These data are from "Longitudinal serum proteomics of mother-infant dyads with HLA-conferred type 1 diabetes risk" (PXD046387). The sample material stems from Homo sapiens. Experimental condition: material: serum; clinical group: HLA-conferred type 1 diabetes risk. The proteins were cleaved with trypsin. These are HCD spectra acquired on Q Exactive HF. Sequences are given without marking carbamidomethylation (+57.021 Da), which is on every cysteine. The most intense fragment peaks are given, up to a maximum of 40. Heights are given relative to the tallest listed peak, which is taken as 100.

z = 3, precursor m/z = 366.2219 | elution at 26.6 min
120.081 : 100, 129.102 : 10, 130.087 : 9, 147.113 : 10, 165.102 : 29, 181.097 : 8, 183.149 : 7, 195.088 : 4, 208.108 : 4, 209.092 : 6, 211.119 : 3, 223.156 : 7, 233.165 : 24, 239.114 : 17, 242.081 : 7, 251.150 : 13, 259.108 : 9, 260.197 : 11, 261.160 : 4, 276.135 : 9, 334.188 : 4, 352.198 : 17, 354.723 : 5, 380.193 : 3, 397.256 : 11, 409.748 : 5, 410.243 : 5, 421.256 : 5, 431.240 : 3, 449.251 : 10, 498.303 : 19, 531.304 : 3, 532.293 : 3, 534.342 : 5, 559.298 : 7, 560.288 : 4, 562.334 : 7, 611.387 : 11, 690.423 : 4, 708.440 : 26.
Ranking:
#1 LFQPLTHLK, probability 99%
Chemical formula: C53H85N13O12
Error: -0.2 ppm
Matched intensity: 76%
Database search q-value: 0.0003
Neutral mass: 1095.644 Da
Ion assignments: 147.113: y1, 260.197: y2, 397.256: y3, 498.303: y4, 611.387: y5, 708.440: y6, 354.723: y6++, 261.160: b2, 129.102: y1-H2O, 130.087: y1-NH3, 690.423: y6-H2O, 409.748: y7-H2O++, 410.243: y7-NH3++, 233.165: a2, 211.119: int(TH-CO), 223.156: int(HL-CO), 239.114: int(TH), 251.150: int(HL), 276.135: int(FQ), 334.188: int(LTH-H2O), 352.198: int(LTH), 449.251: int(PLTH), 562.334: int(PLTHL), 120.081: imm(F)